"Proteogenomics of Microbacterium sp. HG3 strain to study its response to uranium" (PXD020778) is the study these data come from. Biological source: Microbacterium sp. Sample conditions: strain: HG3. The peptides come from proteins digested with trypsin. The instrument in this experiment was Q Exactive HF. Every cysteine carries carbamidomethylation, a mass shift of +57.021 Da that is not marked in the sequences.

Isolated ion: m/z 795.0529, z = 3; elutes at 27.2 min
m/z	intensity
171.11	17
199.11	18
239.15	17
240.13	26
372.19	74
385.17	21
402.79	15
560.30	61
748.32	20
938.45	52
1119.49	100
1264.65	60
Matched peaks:
  560.30 y5
  938.45 y8 +TNY
  1264.65 y11 +PTK
  372.19 b3 +KQD
  1119.49 b10
  239.15 b2-H2O
  240.13 b2-NH3
  171.11 int. PT-CO
  199.11 int. PT
  385.17 int. DPAT
Peptide call: KQDPATDTFDPTKTNYPTSQK (prob. 60%)
Observed mass: 2382.137 Da